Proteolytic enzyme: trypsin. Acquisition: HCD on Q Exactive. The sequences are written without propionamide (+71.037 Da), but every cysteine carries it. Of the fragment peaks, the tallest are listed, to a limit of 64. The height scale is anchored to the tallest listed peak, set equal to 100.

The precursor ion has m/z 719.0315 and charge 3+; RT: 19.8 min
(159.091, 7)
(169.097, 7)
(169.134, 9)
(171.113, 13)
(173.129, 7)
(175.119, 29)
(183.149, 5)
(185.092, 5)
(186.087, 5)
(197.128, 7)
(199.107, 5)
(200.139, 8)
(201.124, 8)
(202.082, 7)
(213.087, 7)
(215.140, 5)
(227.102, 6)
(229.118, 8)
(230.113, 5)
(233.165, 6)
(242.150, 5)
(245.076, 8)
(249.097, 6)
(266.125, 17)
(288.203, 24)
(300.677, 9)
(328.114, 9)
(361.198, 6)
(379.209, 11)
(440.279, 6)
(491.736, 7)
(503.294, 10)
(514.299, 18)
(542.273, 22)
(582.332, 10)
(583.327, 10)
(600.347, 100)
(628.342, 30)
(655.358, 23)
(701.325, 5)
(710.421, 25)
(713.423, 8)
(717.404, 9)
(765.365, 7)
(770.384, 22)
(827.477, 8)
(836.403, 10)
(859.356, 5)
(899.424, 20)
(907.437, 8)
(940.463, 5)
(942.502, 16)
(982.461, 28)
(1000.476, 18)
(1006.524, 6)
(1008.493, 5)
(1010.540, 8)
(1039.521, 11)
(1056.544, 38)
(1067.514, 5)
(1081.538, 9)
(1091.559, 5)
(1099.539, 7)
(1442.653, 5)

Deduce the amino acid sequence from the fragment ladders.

The precursor ion at m/z 719.0315 carries charge 3+, so its neutral mass is 2154.073 Da.

y series, C-terminal end first, starting from the mass of water plus a proton (19.018):
y1 175.119: +156.101 = R
y2 288.203: +113.084 = L/I
y4 503.294: +215.091 = possibly N + T, or Q + S (order not shown)
y5 600.347: +97.053 = P
y7 827.477: +227.130 = possibly A + R, or L/I + N, or Q + V (order not shown)
y8 942.502: +115.025 = a gap consistent with D
y9 1056.544: +114.042 = N
Taking the last y ion from MH+ leaves 1098.54 = a stretch of undetermined residues

b-ion series, N-terminus onward, starting at 1.007 (a proton):
b2 266.125: +265.118 = possibly H + Q (order not shown)
b3 379.209: +113.084 = L/I
b4 542.273: +163.064 = Y
b5 655.358: +113.085 = L/I
b6 770.384: +115.026 = D
b7 899.424: +129.040 = E
b8 1000.476: +101.052 = T
b9 1099.539: +99.063 = V
b? 1442.653: +343.114 = a stretch of undetermined residues

Between the cleavages of b 1442.653 and y 827.477, by the precursor mass: 114.04 = N
Between the cleavages of b 1442.653 and y 600.347, by the precursor mass: 113.09 = L/I

What the steps support is [265.118]LYLDETVN[115.025]NLP[215.091]LR; they leave the rest open. L is written for L/I.

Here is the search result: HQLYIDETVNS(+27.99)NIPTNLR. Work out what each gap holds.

HQ weighs 265.117, for the gap of 265.118.
S(+27.99) weighs 115.027, for the gap of 115.025.
TN weighs 215.091, for the gap of 215.091.
Whole peptide: calculated 2154.071 Da, measured 2154.073.

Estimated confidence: highly likely
What each peak is: 600.347 (y5); 1056.544 (y9); 175.119 (y1); 982.461 (b8-18); 288.203 (y2); 655.358 (b5); 770.384 (b6); 542.273 (b4); 899.424 (b7); 1000.476 (b8); 266.125 (b2); 942.502 (y8); 171.113 (internal PT-28); 379.209 (b3); 1039.521 (y9-17); 582.332 (y5-18); 503.294 (y4); 300.677 (y5(2+)); 1081.538 (b9-18); 201.124 (internal TV); 229.118 (internal ID); 827.477 (y7); 245.076 (internal DE); 173.129 (internal TV-28); 491.736 (b8-18(2+)); 1099.539 (b9); 249.097 (b2-17); 361.198 (b3-18); 199.107 (internal PT); 242.150 (internal QL); 1442.653 (b12)